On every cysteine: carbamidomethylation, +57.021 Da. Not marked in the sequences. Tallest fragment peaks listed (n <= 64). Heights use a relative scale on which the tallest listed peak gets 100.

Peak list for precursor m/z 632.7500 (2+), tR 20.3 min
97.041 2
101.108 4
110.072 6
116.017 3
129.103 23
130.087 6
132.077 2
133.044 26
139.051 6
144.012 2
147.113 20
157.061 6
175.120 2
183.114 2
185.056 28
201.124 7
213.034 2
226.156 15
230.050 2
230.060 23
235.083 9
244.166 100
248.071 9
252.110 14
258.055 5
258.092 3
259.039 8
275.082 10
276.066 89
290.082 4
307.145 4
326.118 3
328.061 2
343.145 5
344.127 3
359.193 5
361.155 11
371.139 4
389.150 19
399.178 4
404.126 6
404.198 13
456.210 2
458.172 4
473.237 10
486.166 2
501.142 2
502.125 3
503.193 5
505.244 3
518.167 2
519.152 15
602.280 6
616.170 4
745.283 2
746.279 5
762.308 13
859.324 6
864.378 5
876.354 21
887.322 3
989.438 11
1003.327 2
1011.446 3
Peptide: CDINCENDPK [99%]
Chemical formula: C48H77N15O21S2
Theoretical neutral mass: 1263.4860 Da
Precursor error: -0.4 ppm
Matched intensity: 70%
Bonds covered: 8 of 9
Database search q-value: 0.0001
Protein's organism: Sparus aurata
Peak labels: 147.113: y1 | 244.166: y2 | 359.193: y3 | 473.237: y4 | 602.280: y5 | 762.308: y6 | 876.354: y7 | 989.438: y8 | 276.066: b2 | 389.150: b3 | 503.193: b4 | 129.103: y1-18 | 130.087: y1-17 | 226.156: y2-18 | 456.210: y4-17 | 745.283: y6-17 | 859.324: y7-17 | 258.055: b2-18 | 371.139: b3-18 | 486.166: b4-17 | 1003.327: b8-18 | 133.044: a1 | 248.071: a2 | 361.155: a3 | 275.082: internal NC | 290.082: internal CE | 404.126: internal NCE | 518.167: internal NCEN | 519.152: internal CEND | 101.108: imm K

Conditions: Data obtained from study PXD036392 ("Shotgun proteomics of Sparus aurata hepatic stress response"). The sample originates from Sparus aurata. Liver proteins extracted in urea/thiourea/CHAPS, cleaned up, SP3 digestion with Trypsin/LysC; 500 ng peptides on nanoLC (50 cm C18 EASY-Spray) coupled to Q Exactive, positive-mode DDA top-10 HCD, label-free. The sample: material: liver; trial: net handling; time: 45 days. Proteins were digested with trypsin. Acquired on Q Exactive.